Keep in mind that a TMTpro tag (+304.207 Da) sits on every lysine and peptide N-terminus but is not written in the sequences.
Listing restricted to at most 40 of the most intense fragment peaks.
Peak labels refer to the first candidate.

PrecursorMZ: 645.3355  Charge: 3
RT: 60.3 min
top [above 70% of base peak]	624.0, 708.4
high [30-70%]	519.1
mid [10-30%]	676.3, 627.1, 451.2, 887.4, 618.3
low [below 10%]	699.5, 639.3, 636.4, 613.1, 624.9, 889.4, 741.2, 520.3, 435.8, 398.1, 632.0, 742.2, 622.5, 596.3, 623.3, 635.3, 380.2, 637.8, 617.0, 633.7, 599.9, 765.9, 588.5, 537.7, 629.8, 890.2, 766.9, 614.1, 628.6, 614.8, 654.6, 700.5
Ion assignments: {"451.2": "y1", "708.4": "y10++", "765.9": "y11++", "519.1": "b2", "699.5": "y10-H2O++", "639.3": "p-H2O+++", "520.3": "b2 isotope"}
Putative IDs:
- VDPPM[+15.9949]GEEGNHK (confidence 0.98)
PTMs: oxidation on M5
Precursor mass error: -0.7 ppm
Explained intensity: 38%
Bond coverage: 3 of 11
Protein: La-related protein 1 (LARP1, Q6PKG0)
Position in protein: 1026-1037
Organism: Homo sapiens
Measured neutral mass: 1932.985 Da
Residues the ladder does not order: P3-H11

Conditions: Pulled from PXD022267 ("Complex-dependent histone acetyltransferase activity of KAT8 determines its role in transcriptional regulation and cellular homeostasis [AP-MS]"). Species: Homo sapiens. The sample: strain: THP-1; material: cells, anti-FLAG immunoprecipitate; treatment: anti-FLAG pull-down; mixed bait: parental, FLAG-KANSL2, FLAG-KANSL3, FLAG-KAT8. The protease here was trypsin. Fragment spectra were generated by CID and measured on Orbitrap Fusion Lumos. MS2 resolution: low (0.5 m/z tolerance).